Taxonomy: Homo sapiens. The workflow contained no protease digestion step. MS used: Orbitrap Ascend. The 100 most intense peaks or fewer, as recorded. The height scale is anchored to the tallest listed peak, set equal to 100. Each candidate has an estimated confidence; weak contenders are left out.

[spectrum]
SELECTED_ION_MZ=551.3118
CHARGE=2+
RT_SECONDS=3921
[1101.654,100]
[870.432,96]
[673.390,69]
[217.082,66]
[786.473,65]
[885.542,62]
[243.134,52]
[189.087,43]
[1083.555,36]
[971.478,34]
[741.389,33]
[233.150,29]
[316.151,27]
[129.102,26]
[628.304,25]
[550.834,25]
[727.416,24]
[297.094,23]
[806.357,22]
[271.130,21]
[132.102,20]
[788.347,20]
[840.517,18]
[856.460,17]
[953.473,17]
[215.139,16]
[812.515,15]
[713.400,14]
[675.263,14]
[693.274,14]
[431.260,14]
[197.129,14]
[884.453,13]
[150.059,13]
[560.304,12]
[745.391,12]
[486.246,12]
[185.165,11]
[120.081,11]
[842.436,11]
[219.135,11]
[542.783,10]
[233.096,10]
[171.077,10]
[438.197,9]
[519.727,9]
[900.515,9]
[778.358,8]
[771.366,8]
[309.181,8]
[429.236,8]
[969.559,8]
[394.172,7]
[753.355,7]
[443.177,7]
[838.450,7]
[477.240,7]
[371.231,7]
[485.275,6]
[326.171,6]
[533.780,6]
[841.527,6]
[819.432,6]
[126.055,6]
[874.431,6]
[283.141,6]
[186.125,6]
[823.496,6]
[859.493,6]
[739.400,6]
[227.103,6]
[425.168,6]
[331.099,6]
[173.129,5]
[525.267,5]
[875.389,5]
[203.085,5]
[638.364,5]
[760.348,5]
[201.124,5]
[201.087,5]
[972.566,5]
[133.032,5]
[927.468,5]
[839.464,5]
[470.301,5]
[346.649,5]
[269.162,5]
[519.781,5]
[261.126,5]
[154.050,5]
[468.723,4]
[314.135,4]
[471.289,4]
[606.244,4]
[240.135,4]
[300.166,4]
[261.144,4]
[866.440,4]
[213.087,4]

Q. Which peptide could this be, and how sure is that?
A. SEVILENGKL
Probability correct: 0.99
Other possibilities: none in contention

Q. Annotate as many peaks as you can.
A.
m/z 673.39: y6
m/z 217.08: b2
m/z 786.47: y7
m/z 885.54: y8
m/z 189.09: a2
m/z 316.15: b3
m/z 132.10: y1
m/z 431.26: y4
m/z 560.30: y5
m/z 842.44: b8
m/z 429.24: b4
m/z 300.17: internal NGK